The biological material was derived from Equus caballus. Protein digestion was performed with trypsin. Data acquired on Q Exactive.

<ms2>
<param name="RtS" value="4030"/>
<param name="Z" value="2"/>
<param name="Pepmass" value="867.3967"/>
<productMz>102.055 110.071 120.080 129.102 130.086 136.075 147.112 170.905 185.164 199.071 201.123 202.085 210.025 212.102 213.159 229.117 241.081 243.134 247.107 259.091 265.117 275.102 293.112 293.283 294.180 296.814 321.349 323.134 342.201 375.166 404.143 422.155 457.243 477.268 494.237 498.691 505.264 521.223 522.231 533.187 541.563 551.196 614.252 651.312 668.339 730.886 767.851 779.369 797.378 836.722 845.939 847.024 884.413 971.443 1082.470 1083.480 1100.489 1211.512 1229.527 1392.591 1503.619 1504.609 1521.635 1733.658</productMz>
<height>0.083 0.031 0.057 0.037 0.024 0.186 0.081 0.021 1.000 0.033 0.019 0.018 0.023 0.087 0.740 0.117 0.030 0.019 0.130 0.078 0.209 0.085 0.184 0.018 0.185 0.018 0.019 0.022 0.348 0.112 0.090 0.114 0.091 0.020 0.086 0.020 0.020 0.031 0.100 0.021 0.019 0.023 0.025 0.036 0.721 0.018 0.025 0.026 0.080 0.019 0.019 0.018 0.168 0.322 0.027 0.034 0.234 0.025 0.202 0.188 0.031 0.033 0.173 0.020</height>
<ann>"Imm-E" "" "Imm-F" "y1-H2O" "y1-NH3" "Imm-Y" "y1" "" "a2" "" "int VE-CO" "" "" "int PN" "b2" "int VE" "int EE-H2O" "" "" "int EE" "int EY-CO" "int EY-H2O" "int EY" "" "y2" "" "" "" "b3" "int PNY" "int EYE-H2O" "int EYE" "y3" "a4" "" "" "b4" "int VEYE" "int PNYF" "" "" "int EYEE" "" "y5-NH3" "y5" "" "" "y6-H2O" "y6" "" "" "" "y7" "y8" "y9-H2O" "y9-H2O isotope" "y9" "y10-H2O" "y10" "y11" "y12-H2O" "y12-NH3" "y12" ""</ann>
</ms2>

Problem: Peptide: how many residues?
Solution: A total of 14 residues.

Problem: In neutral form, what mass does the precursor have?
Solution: It is 1732.779 Da, since (m/z − 1.00728) × 2 gives that value.

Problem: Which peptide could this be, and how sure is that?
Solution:
1) IVEYEESSEPNYFK 0.99

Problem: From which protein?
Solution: CD48 molecule (A0A9L0TCZ0), residues 136 to 149 (other genes whose proteins hold it: 5).

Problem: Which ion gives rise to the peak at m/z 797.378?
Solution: The m/z 797.378 peak is y6, meaning the last 6 residues (EPNYFK), charge 1+.

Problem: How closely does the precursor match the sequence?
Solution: Since the calculated m/z is 867.3989, the error works out to -2.5 ppm.

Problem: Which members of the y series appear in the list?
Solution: y1, y2, y3, y5, y6, y7, y8, y9, y10, y11 and y12.